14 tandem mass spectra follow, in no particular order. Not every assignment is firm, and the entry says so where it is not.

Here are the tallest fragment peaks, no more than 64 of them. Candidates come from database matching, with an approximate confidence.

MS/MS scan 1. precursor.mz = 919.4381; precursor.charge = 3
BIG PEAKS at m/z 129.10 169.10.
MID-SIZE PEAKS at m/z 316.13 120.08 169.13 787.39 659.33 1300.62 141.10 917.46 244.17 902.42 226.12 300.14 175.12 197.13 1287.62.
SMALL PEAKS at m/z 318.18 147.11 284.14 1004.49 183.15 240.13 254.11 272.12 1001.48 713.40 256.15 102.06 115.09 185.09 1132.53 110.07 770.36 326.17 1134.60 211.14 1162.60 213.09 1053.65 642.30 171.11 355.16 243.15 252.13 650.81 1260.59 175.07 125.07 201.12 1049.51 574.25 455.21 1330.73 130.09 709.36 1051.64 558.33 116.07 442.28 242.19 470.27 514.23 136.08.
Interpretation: LGES[Phospho]PSRPWGIPVPAMVDQPQMQR
Match confidence: 0.80
Runners-up: LGESPS[Phospho]RPWGIPVPAMVDQPQMQR (prob. 0.10)
These differ only in where the modification sits.
Marked peaks for the leading candidate: {"immonium E": 102.06, "b2": 171.11, "y1": 175.12, "int. PAM": 300.14, "int. PAMVD": 514.23, "b10++": 574.25, "y5-NH3": 642.30, "y11++": 650.81, "y5": 659.33, "b7-H3PO4": 709.36, "y6-NH3": 770.36, "y6": 787.39, "y7": 902.42, "y8": 1001.48, "b19++": 1049.51, "y9": 1132.53, "b11-H3PO4": 1162.60, "b11": 1260.59, "y11": 1300.62}

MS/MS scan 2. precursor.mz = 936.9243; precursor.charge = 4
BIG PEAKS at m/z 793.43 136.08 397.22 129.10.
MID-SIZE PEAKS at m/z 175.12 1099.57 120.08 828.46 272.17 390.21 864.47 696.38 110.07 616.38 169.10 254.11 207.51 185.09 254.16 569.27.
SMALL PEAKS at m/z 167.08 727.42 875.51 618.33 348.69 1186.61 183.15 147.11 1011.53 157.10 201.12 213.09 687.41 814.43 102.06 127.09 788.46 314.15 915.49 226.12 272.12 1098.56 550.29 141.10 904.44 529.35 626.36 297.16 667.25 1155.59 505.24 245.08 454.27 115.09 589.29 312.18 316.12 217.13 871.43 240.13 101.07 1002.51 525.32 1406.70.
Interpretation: ATS[Phospho]PFTPTSPFSYGGYSPSSPAAGYSPSSPLLDSAGR
Match confidence: 0.50
Runners-up: ATSPFT[Phospho]PTSPFSYGGYSPSSPAAGYSPSSPLLDSAGR (prob. 0.15); AT[Phospho]SPFTPTSPFSYGGYSPSSPAAGYSPSSPLLDSAGR (prob. 0.10)
These differ only in where the modification sits.
Marked peaks for the leading candidate: {"immonium F": 120.08, "immonium Y": 136.08, "y1": 175.12, "int. PAA": 240.13, "int. SPS-H2O": 254.11, "int. SPS": 272.12, "int. PAAG": 297.16, "y4": 390.21, "y5": 505.24, "y11++": 550.29, "y6": 618.33, "b6-H2O": 667.25, "y8": 828.46, "y9": 915.49, "y10": 1002.51, "y11": 1099.57, "y12": 1186.61, "y14": 1406.70}

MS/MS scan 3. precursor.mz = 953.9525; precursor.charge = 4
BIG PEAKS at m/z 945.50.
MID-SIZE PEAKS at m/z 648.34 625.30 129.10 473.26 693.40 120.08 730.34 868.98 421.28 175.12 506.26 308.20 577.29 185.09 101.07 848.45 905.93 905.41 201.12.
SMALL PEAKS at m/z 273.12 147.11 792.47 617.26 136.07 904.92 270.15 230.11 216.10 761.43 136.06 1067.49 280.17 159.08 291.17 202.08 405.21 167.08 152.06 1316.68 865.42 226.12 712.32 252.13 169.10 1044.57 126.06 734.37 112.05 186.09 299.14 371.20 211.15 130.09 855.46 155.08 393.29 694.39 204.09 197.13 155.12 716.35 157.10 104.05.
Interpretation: SNSTSS[Phospho]AITQASTSQGGVMSNPPLISGQVPSIAATNSGK
Match confidence: 0.25
Runners-up: SNSTS[Phospho]SAITQASTSQGGVMSNPPLISGQVPSIAATNSGK (prob. 0.20); SNS[Phospho]TSSAITQASTSQGGVMSNPPLISGQVPSIAATNSGK (prob. 0.15); SNST[Phospho]SSAITQASTSQGGVMSNPPLISGQVPSIAATNSGK (prob. 0.10)
These differ only in where the modification sits.
Marked peaks for the leading candidate: {"immonium Q": 101.07, "immonium M": 104.05, "y1-H2O": 129.10, "y1-NH3": 130.09, "y1": 147.11, "b2": 202.08, "int. SQG": 273.12, "y3": 291.17, "int. SNP": 299.14, "int. PPL": 308.20, "y4": 405.21, "int. PPLI": 421.28, "y10++": 473.26, "y5": 506.26, "y6": 577.29, "b7-H3PO4": 617.26, "y7": 648.34, "b8-H3PO4": 730.34, "y9": 848.45, "y18++": 868.98, "y10": 945.50, "y11": 1044.57, "y14": 1316.68}

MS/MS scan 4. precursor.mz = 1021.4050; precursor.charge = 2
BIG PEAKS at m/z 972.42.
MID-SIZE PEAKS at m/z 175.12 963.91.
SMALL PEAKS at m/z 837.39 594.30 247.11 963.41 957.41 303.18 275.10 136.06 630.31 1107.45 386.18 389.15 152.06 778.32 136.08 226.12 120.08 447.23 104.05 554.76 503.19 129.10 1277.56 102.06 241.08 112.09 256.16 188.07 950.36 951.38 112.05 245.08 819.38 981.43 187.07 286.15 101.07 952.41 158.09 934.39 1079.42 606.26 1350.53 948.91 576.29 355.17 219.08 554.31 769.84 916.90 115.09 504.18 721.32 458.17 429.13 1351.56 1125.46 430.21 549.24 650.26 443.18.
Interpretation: [Acetyl]-S[Phospho]YNNFGERDNEFGSQR
Match confidence: 0.99
Marked peaks: {"immonium Q": 101.07, "immonium E": 102.06, "immonium R-NH3": 112.09, "immonium F": 120.08, "immonium Y": 136.08, "y1-NH3": 158.09, "y1": 175.12, "int. GE": 187.07, "b2-H3PO4": 275.10, "y2-NH3": 286.15, "y2": 303.18, "int. RDN": 386.18, "b3-H3PO4": 389.15, "y4-NH3": 430.21, "y4": 447.23, "b4-H3PO4": 503.19, "y9++": 554.76, "y5-H2O": 576.29, "y5": 594.30, "b5-H3PO4": 650.26, "y12++": 721.32, "y7-H2O": 819.38, "y7": 837.39, "y15++": 916.90, "y8": 952.41, "parent-H3PO4++": 972.42, "b9-H3PO4": 1107.45, "y11-NH3": 1277.56, "b11-H3PO4": 1350.53}

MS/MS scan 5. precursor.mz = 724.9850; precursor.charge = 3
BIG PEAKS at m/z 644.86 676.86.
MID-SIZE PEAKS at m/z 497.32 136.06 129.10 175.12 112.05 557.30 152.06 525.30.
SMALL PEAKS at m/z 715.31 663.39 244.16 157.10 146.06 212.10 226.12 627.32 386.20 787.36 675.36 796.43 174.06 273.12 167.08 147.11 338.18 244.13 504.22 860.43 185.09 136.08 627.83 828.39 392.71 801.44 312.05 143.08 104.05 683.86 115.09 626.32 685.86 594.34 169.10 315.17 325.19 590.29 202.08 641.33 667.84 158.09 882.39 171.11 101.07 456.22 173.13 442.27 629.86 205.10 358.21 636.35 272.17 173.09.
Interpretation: [Acetyl]-MDKSPNITASASS[Phospho]PS[Phospho]PPKR
Match confidence: 0.65
Runners-up: [Acetyl]-MDKSPNITASAS[Phospho]SPS[Phospho]PPKR (prob. 0.10); [Acetyl]-MDKSPNITAS[Phospho]ASSPS[Phospho]PPKR (prob. 0.05)
These differ only in where the modification sits.
Marked peaks for the leading candidate: {"immonium M": 104.05, "a1": 146.06, "y1-NH3": 158.09, "b1": 174.06, "y1": 175.12, "b8-H2O++": 456.22, "y4": 497.32, "b4": 504.22, "y6-H3PO4": 663.39, "b6": 715.31, "b7": 828.39}

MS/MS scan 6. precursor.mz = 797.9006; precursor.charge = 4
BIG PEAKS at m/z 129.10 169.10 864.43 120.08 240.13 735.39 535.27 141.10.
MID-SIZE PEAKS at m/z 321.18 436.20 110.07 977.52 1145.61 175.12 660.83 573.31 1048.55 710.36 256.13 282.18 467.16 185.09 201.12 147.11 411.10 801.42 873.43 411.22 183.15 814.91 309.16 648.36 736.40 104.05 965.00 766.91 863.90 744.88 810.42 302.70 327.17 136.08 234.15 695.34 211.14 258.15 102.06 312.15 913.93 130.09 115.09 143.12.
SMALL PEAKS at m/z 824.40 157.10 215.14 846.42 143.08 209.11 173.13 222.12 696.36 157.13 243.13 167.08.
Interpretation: EKS[Phospho]PPGYHDGRPVIMVLSPAIESIVDSSK
Match confidence: 0.95
Marked peaks: {"a1": 102.06, "immonium M": 104.05, "immonium H": 110.07, "y1-H2O": 129.10, "y1-NH3": 130.09, "immonium Y": 136.08, "int. PA-CO": 141.10, "y1": 147.11, "int. SP-CO": 157.10, "int. SP-H2O": 167.08, "int. PA": 169.10, "int. LS-CO": 173.13, "int. SP": 185.09, "int. LS": 201.12, "int. IE-CO": 215.14, "y2": 234.15, "b2-H2O": 240.13, "int. IE": 243.13, "int. SPA": 256.13, "b2": 258.15, "int. PAI": 282.18, "y3": 321.18, "b3-H3PO4": 327.17, "int. PAIE": 411.22, "y4": 436.20, "y5": 535.27, "y11++": 573.31, "y6": 648.36, "y7": 735.39, "y8-H2O": 846.42, "b15-H2O++": 863.90, "y8": 864.43, "y9": 977.52, "y10": 1048.55, "y11": 1145.61}

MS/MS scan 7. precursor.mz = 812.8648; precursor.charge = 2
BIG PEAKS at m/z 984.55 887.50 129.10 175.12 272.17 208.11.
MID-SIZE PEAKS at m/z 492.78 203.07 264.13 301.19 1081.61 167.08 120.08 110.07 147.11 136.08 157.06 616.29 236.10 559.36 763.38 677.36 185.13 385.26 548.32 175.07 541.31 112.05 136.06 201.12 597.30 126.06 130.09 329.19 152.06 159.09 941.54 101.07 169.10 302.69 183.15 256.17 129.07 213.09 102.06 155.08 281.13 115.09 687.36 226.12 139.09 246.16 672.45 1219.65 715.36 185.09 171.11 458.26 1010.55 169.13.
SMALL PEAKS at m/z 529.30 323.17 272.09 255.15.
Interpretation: SDSSS[Phospho]PPPIEYLPR
Match confidence: 0.50
Runners-up: SDS[Phospho]SSPPPIEYLPR (prob. 0.30); SDSS[Phospho]SPPPIEYLPR (prob. 0.20)
These differ only in where the modification sits.
Marked peaks for the leading candidate: {"immonium E": 102.06, "immonium Y": 136.08, "a2": 175.07, "y1": 175.12, "b2": 203.07, "y2-NH3": 255.15, "b3-H2O": 272.09, "y2": 272.17, "y3": 385.26, "y8++": 492.78, "y9++": 541.31, "y4": 548.32, "y10-NH3++": 616.29, "y5": 677.36, "y7": 887.50, "y8": 984.55, "y9": 1081.61}

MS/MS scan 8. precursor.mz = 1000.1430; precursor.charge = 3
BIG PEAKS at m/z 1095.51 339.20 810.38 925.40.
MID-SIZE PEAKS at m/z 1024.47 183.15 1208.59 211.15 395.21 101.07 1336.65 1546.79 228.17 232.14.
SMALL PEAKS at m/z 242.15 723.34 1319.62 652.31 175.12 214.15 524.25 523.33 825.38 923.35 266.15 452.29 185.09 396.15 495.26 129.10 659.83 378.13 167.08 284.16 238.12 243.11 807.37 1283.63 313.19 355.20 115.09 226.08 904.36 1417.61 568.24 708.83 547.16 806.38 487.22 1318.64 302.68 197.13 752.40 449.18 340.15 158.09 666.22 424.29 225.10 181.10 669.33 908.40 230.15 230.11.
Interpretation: QNS[Phospho]TATKEPSVAGTPLQIAVDSAQEYGR
Match confidence: 0.60
Runners-up: QNST[Phospho]ATKEPSVAGTPLQIAVDSAQEYGR (prob. 0.25); QNSTAT[Phospho]KEPSVAGTPLQIAVDSAQEYGR (prob. 0.10)
These differ only in where the modification sits.
Marked peaks for the leading candidate: {"a1": 101.07, "y1-NH3": 158.09, "int. PS-H2O": 167.08, "y1": 175.12, "int. PL-CO": 183.15, "int. PS": 185.09, "int. PL": 211.15, "int. LQ-CO": 214.15, "b2-H2O": 225.10, "b2-NH3": 226.08, "int. AGT": 230.11, "int. TK": 230.15, "y2": 232.14, "int. LQ": 242.15, "b2": 243.11, "int. PSV-H2O": 266.15, "int. PSV": 284.16, "int. QIA": 313.19, "int. PLQ": 339.20, "int. KEP": 355.20, "y3": 395.21, "int. PLQI": 452.29, "y4": 524.25, "y5": 652.31, "y12-H2O++": 659.83, "b6-NH3": 666.22, "y6": 723.34, "y7": 810.38, "b8-NH3": 923.35, "y8": 925.40, "y9": 1024.47, "y10": 1095.51, "y11": 1208.59, "y12-H2O": 1318.64, "y12-NH3": 1319.62, "y12": 1336.65, "y14": 1546.79}

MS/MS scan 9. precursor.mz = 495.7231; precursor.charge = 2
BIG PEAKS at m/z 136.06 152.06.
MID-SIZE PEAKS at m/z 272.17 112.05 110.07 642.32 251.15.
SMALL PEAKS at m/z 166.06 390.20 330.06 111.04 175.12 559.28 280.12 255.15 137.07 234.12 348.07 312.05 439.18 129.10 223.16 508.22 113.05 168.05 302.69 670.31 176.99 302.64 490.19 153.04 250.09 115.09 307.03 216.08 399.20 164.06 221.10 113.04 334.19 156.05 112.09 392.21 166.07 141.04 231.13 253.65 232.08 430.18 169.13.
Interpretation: IHT[Phospho]GTEPR
Match confidence: 0.99
Marked peaks: {"immonium H": 110.07, "immonium R-NH3": 112.09, "y1": 175.12, "a2": 223.16, "b2": 251.15, "y2-NH3": 255.15, "y2": 272.17, "b3-H3PO4": 334.19, "y7-H3PO4++": 390.20, "y7-H2O++": 430.18, "y7++": 439.18, "y5": 559.28, "y6-H3PO4": 642.32}

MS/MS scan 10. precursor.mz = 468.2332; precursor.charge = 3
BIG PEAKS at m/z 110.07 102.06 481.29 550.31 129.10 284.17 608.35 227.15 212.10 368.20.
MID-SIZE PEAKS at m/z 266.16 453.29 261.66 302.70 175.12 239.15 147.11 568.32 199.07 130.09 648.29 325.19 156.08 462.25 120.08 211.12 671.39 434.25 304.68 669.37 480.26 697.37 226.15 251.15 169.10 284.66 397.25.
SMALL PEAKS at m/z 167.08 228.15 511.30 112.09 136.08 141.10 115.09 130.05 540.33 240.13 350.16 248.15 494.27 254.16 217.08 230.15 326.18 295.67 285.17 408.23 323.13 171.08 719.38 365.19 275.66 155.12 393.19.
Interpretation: ARAS[Phospho]LSEPNIHK
Match confidence: 0.98
Marked peaks: {"immonium E": 102.06, "immonium H": 110.07, "immonium R-NH3": 112.09, "y1-H2O": 129.10, "y1-NH3": 130.09, "y1": 147.11, "b2-NH3": 211.12, "b2": 228.15, "y2-H2O": 266.16, "y2": 284.17, "b6-H3PO4++": 284.66, "y5++": 304.68, "int. PNI": 325.19, "int. NIH": 365.19, "b4-H3PO4": 368.20, "y3": 397.25, "int. PNIH": 462.25, "b5-H3PO4": 481.29, "y4-NH3": 494.27, "y4": 511.30, "b6-H3PO4": 568.32, "y5": 608.35, "b6-H2O": 648.29, "b7-H3PO4": 697.37, "y6-H2O": 719.38}

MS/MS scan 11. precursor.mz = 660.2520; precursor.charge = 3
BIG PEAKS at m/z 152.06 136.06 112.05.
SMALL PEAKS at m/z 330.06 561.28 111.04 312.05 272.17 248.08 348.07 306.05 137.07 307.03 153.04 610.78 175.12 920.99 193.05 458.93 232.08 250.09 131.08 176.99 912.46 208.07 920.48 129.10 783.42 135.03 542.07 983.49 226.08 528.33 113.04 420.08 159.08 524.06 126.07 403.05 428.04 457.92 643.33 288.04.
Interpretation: ASNDDES[Phospho]VAEAS[Phospho]DAGKPR
Match confidence: 0.70
Runners-up: AS[Phospho]NDDESVAEAS[Phospho]DAGKPR (prob. 0.20)
These differ only in where the modification sits.
Marked peaks for the leading candidate: {"a2": 131.08, "b2": 159.08, "y1": 175.12, "y2": 272.17, "y5": 528.33, "y8-H3PO4": 783.42, "y9-H3PO4": 912.46, "y10-H3PO4": 983.49}

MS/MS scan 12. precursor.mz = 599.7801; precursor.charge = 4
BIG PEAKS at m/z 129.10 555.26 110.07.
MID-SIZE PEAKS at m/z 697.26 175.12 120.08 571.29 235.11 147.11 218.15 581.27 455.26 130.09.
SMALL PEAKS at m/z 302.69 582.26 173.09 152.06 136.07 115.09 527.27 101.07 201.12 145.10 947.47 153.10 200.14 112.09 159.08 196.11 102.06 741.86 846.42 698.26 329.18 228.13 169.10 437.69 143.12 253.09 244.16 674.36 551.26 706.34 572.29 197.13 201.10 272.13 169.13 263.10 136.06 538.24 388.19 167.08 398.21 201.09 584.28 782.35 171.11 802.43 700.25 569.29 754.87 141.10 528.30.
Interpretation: KTTS[Phospho]DSLTAEDDHLKQQAEAK
Match confidence: 0.30
Runners-up: KTTSDS[Phospho]LTAEDDHLKQQAEAK (prob. 0.25); KT[Phospho]TSDSLTAEDDHLKQQAEAK (prob. 0.15); KTT[Phospho]SDSLTAEDDHLKQQAEAK (prob. 0.10)
These differ only in where the modification sits.
Marked peaks for the leading candidate: {"immonium Q": 101.07, "immonium E": 102.06, "immonium H": 110.07, "y1-H2O": 129.10, "y1-NH3": 130.09, "y1": 147.11, "y2-H2O": 200.14, "y4-NH3++": 201.10, "y2-NH3": 201.12, "y2": 218.15, "y3-H2O": 329.18, "b6": 700.25, "y12++": 706.34, "y13++": 741.86, "y7": 802.43}

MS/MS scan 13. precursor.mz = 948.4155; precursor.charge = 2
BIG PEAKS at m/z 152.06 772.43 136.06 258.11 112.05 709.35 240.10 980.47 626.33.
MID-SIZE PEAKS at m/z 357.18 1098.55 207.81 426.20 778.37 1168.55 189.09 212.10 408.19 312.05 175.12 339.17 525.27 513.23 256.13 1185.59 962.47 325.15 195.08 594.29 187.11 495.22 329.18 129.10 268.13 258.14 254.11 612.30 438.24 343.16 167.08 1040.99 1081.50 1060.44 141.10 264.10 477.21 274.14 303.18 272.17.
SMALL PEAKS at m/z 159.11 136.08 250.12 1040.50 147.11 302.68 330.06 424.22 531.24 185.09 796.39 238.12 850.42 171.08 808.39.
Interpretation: STSVS[Phospho]SVSTPSSPSSYQK
Match confidence: 0.50
Runners-up: STSVSS[Phospho]VSTPSSPSSYQK (prob. 0.25); STS[Phospho]VSSVSTPSSPSSYQK (prob. 0.20)
These differ only in where the modification sits.
Marked peaks for the leading candidate: {"y1-H2O": 129.10, "immonium Y": 136.08, "y1": 147.11, "b2-H2O": 171.08, "b2": 189.09, "int. SVS-H2O": 256.13, "b3-H2O": 258.11, "y2-NH3": 258.14, "int. SVS": 274.14, "b4-H2O": 357.18, "y3": 438.24, "y4": 525.27, "b6-H3PO4": 531.24, "y5-H2O": 594.29, "y5": 612.30, "y6": 709.35, "y7-H2O": 778.37, "y7": 796.39, "y9-H2O": 962.47, "y9": 980.47, "y10": 1081.50, "y11": 1168.55}

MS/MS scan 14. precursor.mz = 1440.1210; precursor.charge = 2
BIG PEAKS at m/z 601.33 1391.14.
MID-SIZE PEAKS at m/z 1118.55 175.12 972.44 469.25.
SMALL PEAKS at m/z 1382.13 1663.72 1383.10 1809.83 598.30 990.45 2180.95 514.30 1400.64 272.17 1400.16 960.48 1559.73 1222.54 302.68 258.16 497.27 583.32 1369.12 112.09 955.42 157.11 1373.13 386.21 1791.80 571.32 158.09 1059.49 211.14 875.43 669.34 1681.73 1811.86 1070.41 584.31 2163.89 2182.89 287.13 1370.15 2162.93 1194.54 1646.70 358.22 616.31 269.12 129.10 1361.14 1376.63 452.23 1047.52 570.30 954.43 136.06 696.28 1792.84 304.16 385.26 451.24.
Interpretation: RTQT[Phospho]EATSDSYPGTADASPFDSPLER
Match confidence: 0.85
Marked peaks: {"immonium R-NH3": 112.09, "y1-H2O": 157.11, "y1-NH3": 158.09, "y1": 175.12, "int. PL": 211.14, "b2": 258.16, "y2-NH3": 287.13, "y2": 304.16, "a3": 358.22, "b3": 386.21, "b4-H3PO4": 469.25, "y4-NH3": 497.27, "y4": 514.30, "y5-H2O": 583.32, "y5-NH3": 584.31, "b5-H3PO4": 598.30, "y5": 601.33, "b6-H3PO4": 669.34, "b5": 696.28, "y18-NH3++": 954.43, "y8": 960.48, "b9-H3PO4": 972.44, "y9": 1047.52, "b10-H3PO4": 1059.49, "b9": 1070.41, "y10": 1118.55, "b11-H3PO4": 1222.54, "parent-H3PO4++": 1391.14, "y15": 1559.73, "b16-H3PO4": 1663.72, "y17-H2O": 1791.80, "y17": 1809.83, "b20": 2163.89, "b21-H3PO4": 2180.95}

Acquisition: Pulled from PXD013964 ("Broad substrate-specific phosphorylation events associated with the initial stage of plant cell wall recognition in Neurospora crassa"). Derived from Neurospora crassa. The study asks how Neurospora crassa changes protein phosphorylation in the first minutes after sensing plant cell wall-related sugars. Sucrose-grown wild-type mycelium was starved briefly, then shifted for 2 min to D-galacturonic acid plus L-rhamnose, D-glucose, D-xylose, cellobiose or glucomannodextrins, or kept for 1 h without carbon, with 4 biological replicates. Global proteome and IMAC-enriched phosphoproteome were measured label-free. Peptides were generated by digestion with trypsin. Note that the instrument was Q Exactive.